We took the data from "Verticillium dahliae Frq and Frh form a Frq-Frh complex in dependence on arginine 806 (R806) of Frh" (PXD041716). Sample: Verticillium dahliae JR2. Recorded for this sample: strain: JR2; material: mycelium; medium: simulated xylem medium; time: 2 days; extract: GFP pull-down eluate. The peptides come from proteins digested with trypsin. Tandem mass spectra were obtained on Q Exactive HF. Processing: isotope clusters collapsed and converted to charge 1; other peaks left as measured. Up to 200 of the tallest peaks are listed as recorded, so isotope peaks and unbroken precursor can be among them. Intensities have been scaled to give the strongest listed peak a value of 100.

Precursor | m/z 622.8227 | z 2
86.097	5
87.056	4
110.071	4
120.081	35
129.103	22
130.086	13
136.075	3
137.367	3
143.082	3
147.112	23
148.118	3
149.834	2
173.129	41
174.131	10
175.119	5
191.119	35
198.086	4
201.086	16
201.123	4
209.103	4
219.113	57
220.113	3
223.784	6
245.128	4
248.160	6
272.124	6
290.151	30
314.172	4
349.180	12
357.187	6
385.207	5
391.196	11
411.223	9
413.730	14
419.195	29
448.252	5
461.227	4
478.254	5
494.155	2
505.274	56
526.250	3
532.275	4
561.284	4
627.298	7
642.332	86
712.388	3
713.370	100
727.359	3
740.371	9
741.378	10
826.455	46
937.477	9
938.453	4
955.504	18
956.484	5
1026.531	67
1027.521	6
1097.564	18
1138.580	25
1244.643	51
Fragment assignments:
175.119: y(1)+
349.180: y(3)+
448.252: y(4)+
505.274: y(5)+
642.332: y(6)+
713.370: y(7)+
357.187: y(7)++
826.455: y(8)+
413.730: y(8)++
955.504: y(9)+
478.254: y(9)++
1026.531: y(10)+
1097.564: y(11)+
219.113: b(2)+
290.151: b(3)+
419.195: b(4)+
532.275: b(5)+
740.371: b(7)+
245.128: y(2)-NH3+
937.477: y(9)-H2O+
191.119: a(2)+
391.196: a(4)+
1244.643: precursor+
143.082: int(AA)
201.086: int(AE)
209.103: int(AH)
272.124: int(AAE)
314.172: int(AEI)
385.207: int(AAEI)
86.097: immonium L/I
110.071: immonium H
120.081: immonium F
Possible identities:
1. FAAEIAHGVSSR 99%
Mods: none
Chemical formula: C54H85N17O17
Monoisotopic mass: 1243.6309 Da
Precursor mass error: -0.1 ppm
Precursor neutral mass: 1243.631 Da
Termini: one end was not made by the enzyme
Stretches of unproven order: none